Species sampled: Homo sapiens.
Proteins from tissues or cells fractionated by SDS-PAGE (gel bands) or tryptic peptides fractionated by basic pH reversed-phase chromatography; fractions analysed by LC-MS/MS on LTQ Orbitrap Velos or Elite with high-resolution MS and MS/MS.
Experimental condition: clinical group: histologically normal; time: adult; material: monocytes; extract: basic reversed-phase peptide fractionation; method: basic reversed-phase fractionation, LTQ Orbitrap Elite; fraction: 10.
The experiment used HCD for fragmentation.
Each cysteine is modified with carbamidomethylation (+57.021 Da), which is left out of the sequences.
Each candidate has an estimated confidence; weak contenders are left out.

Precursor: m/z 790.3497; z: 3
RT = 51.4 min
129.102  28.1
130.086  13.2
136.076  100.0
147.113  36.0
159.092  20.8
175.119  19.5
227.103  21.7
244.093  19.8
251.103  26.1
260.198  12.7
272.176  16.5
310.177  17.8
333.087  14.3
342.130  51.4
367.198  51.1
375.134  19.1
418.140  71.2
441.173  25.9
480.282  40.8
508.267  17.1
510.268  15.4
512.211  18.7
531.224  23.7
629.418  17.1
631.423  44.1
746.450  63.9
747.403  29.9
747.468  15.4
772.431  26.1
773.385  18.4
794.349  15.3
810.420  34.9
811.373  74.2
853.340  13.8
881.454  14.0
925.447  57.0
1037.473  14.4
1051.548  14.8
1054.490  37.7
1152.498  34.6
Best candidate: WLAHSTDPEDYEDGCILGYK
Posterior probability: 0.99
Modifications: only the fixed ones
Share of listed intensity explained: 59%
Backbone bonds with an ion: 11 of 19
Protein: Sortilin (SORT1, Q99523)
Residues: 620-639
Organism: Homo sapiens
Ions assigned:
129.102  28.1 <y1-H2O>
130.086  13.2 <y1-NH3>
136.076  100.0 <imm(Y)>
147.113  36.0 <y1>
159.092  20.8 <imm(W)>
175.119  19.5 <unknown>
227.103  21.7 <int(PE)>
244.093  19.8 <unknown>
251.103  26.1 <unknown>
260.198  12.7 <unknown>
272.176  16.5 <a2>
310.177  17.8 <y2>
333.087  14.3 <int(DGC)>
342.130  51.4 <int(DPE)>
367.198  51.1 <y3>
375.134  19.1 <unknown>
418.140  71.2 <unknown>
441.173  25.9 <int(HSTD)>
480.282  40.8 <y4>
508.267  17.1 <b4>
510.268  15.4 <unknown>
512.211  18.7 <unknown>
531.224  23.7 <unknown>
629.418  17.1 <unknown>
631.423  44.1 <unknown>
746.450  63.9 <unknown>
747.403  29.9 <unknown>
747.468  15.4 <unknown>
772.431  26.1 <unknown>
773.385  18.4 <unknown>
794.349  15.3 <unknown>
810.420  34.9 <y7>
811.373  74.2 <b7>
853.340  13.8 <unknown>
881.454  14.0 <unknown>
925.447  57.0 <y8>
1037.473  14.4 <b9>
1051.548  14.8 <unknown>
1054.490  37.7 <y9>
1152.498  34.6 <b10>